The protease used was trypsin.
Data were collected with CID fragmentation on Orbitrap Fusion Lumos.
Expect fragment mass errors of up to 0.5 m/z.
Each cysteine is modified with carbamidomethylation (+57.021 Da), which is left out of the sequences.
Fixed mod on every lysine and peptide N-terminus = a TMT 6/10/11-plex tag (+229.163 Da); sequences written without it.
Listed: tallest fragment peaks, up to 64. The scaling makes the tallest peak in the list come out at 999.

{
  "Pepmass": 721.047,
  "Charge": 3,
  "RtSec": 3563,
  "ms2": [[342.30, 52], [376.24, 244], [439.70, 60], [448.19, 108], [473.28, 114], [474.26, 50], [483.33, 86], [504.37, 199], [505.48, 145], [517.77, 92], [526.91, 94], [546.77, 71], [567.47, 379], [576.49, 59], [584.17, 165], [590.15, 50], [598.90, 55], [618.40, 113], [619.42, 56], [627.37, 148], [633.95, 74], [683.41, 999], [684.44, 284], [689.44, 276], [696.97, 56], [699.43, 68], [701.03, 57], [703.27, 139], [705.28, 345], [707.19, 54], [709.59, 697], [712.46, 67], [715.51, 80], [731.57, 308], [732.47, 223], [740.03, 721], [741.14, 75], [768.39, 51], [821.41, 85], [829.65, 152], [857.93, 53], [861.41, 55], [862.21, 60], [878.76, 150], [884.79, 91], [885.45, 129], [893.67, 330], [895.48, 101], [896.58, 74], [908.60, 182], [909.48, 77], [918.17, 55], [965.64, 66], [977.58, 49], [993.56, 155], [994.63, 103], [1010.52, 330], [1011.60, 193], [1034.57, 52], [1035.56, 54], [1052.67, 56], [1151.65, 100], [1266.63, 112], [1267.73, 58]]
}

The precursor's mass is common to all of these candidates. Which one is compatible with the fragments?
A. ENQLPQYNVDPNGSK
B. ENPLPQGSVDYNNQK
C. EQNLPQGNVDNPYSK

Answer: B

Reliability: secure, 99%
What each peak is: 376.24 [y1] | 448.19 [y5++] | 473.28 [b2] | 483.33 [b7++] | 504.37 [y2] | 517.77 [b8-H2O++] | 526.91 [b8++] | 567.47 [b9-H2O++] | 576.49 [b9++] | 598.90 [y8++] | 618.40 [y3] | 619.42 [y3 iso1] | 627.37 [y9++] | 633.95 [b10++] | 683.41 [b4] | 684.44 [b4 iso1] | 732.47 [y4] | 740.03 [y11++] | 829.65 [b13++] | 893.67 [b14++] | 895.48 [y5] | 896.58 [y5 iso1] | 908.60 [b6] | 909.48 [b6 iso1] | 965.64 [b7] | 993.56 [y6-NH3] | 994.63 [y6-NH3 iso1] | 1010.52 [y6] | 1011.60 [y6 iso1] | 1034.57 [b8-H2O] | 1035.56 [b8-NH3] | 1052.67 [b8] | 1151.65 [b9] | 1266.63 [b10] | 1267.73 [b10 iso1]